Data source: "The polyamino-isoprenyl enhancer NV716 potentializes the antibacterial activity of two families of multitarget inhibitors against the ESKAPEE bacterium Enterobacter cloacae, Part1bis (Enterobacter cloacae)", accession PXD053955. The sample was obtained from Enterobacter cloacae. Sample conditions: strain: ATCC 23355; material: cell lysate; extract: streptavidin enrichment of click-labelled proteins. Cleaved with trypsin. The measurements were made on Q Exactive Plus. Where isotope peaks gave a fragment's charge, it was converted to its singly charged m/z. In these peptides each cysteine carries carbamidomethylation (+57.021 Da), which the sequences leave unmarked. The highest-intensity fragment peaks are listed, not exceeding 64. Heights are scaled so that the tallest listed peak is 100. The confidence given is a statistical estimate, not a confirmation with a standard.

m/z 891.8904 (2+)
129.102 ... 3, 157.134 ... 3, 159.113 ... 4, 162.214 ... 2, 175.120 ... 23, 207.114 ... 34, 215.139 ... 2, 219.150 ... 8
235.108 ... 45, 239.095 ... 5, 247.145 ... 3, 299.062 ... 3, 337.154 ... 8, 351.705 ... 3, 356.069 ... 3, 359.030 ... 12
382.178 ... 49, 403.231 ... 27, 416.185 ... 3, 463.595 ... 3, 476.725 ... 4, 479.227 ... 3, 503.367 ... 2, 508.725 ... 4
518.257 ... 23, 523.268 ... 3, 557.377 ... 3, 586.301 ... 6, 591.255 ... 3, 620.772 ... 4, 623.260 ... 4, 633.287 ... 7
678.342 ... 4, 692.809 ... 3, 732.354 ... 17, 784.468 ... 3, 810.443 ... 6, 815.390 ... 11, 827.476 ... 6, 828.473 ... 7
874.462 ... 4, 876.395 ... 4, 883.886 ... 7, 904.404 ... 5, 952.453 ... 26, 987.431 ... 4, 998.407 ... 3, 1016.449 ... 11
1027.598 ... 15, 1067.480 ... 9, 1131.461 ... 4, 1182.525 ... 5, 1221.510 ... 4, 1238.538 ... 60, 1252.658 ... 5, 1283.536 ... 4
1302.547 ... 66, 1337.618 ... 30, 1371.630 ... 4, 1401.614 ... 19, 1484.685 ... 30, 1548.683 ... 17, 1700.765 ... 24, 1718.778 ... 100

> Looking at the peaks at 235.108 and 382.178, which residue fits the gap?
Gap 147.070: phenylalanine (F), residue mass 147.068.

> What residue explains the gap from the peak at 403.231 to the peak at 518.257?
The observed gap, 115.026, agrees with the residue mass of aspartate (D), 115.027.

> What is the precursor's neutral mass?
1781.766 Da, which is the difference m/z − 1.00728 multiplied by 2.

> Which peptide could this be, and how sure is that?
SFFVGNDHM(ox)VDDVER 99%

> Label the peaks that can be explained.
{"175.120": "y(1)", "207.114": "a(2)", "219.150": "internal FV-CO", "235.108": "b(2)", "247.145": "internal FV", "382.178": "b(3)", "403.231": "y(3)", "476.725": "y(8)-CH4SO 2+", "508.725": "y(8) 2+", "518.257": "y(4)", "623.260": "y(10) 2+", "633.287": "y(5)", "732.354": "y(6)", "815.390": "y(7)-CH4SO", "876.395": "a(8)", "904.404": "b(8)", "952.453": "y(8)-CH4SO", "987.431": "b(9)-CH4SO", "1016.449": "y(8)", "1067.480": "y(9)-CH4SO", "1238.538": "y(11)-CH4SO", "1302.547": "y(11)", "1337.618": "y(12)-CH4SO", "1401.614": "y(12)", "1484.685": "y(13)-CH4SO", "1548.683": "y(13)"}

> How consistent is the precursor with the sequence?
The computed m/z is 891.8912; the error is therefore -0.9 ppm.

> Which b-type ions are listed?
b2, b3 and b8.

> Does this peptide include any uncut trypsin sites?
Count: 0.